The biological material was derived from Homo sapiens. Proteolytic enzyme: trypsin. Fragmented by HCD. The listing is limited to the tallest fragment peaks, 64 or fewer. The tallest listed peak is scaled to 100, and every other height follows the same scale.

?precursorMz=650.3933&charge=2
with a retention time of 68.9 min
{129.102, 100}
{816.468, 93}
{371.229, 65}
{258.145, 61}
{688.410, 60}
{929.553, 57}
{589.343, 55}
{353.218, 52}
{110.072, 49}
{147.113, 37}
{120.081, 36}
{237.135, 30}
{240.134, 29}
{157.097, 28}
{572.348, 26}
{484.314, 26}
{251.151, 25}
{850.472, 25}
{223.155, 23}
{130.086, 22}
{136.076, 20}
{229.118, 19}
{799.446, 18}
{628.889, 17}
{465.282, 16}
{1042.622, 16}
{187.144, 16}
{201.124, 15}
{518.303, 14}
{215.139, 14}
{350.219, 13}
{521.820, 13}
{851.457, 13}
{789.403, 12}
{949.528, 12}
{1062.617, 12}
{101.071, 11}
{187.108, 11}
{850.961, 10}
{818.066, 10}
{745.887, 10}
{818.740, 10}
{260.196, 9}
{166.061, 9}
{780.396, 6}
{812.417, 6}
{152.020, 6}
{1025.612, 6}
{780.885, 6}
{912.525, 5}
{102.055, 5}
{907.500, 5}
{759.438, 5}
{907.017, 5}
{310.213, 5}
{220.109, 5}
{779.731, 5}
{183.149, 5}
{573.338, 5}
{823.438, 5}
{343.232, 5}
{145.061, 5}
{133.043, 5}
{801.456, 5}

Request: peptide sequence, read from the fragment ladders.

The precursor's neutral mass is 1298.772 Da, given m/z 650.3933 and charge 2+.

y series, C-terminal end first, starting from the mass of water plus a proton (19.018):
y1 147.113: +128.095 = K
y(n) 518.303: +371.190 = an unassigned stretch
y(n) 589.343: +71.040 = A
y(n) 688.410: +99.067 = V
y(n) 816.468: +128.058 = Q
y(n) 929.553: +113.085 = L/I
What remains between the final y ion and the whole peptide (MH+)? 370.23 = an unassigned stretch

Beginning at a proton (1.007), read the b ions from the N-terminus:
b(n) 157.097: +156.090 = perhaps R, or G + V (order unknown)
b(n) 258.145: +101.048 = T
b(n) 371.229: +113.084 = L/I
b(n) 484.314: +113.085 = L/I
b(n) 1025.612: +541.298 = an unassigned stretch
What is left from the last b ion to MH+ less water: 256.16 = perhaps K + Q (order unknown)

Joining the ladders at b 1025.612 and y 518.303: 243.13 = perhaps D + K, or R + S (order unknown)
Joining the ladders at b 1025.612 and y 147.113: 128.06 = Q

Together the steps give {156.090}TLLQVA{243.13}QK, with each open stretch written as its mass. L is written for L/I.

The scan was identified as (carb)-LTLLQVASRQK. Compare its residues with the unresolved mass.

- (carb)-L: calculated 156.090, observed 156.090
- SR: calculated 243.133, observed 243.13
The whole peptide comes to 1298.767 Da, against 1298.772 measured.

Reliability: almost certain
Peak assignments: 101.071 [Q immonium], 129.102 [a1], 130.086 [y1-NH3], 147.113 [y1], 157.097 [b1], 187.144 [internal TL-CO], 215.139 [internal TL], 240.134 [b2-H2O], 258.145 [b2], 343.232 [a3], 353.218 [b3-H2O], 371.229 [b3], 465.282 [y8++], 484.314 [b4], 518.303 [y4], 521.820 [y9++], 572.348 [y10++], 589.343 [y5], 688.410 [y6], 799.446 [y7-NH3], 816.468 [y7], 912.525 [y8-NH3], 929.553 [y8], 1025.612 [b9]